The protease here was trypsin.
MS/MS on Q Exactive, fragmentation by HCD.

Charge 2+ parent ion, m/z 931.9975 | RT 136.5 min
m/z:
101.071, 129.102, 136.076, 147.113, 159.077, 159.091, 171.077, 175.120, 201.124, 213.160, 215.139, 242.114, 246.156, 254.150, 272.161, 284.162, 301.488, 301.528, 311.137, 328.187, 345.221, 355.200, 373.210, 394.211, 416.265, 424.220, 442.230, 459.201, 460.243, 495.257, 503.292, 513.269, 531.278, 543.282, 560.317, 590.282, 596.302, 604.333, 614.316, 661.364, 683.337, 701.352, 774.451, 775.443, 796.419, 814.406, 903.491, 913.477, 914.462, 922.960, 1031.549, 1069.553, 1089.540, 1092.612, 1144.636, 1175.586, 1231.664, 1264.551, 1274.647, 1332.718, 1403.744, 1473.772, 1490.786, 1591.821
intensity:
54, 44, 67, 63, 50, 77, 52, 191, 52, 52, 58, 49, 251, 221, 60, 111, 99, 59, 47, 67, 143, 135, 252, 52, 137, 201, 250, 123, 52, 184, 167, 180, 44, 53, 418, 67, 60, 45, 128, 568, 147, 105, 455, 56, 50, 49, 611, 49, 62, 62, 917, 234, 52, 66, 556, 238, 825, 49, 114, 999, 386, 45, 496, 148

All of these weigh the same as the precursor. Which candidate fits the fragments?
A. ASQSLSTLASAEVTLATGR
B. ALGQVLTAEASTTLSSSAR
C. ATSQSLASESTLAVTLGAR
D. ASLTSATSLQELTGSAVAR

D, i.e. ASLTSATSLQELTGSAVAR.

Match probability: 99%
What each peak is: 175.120 is y1 +R | 246.156 is y2 +A | 345.221 is y3 +V | 416.265 is y4 +A | 503.292 is y5 +S | 560.317 is y6 +G | 661.364 is y7 +T | 774.451 is y8 +L | 903.491 is y9 +E | 1031.549 is y10 +Q | 1144.636 is y11 +L | 1231.664 is y12 +S | 1332.718 is y13 +T | 1403.744 is y14 +A | 1490.786 is y15 +S | 1591.821 is y16 +T | 796.419 is y16 2+ | 159.077 is b2 +AS | 272.161 is b3 +L | 373.210 is b4 +T | 460.243 is b5 +S | 531.278 is b6 +A | 1089.540 is b11 | 1473.772 is y15-NH3 | 254.150 is b3-H2O | 355.200 is b4-H2O | 442.230 is b5-H2O | 513.269 is b6-H2O | 614.316 is b7-H2O | 701.352 is b8-H2O | 201.124 is SL internal | 215.139 is LT internal | 101.071 is immonium Q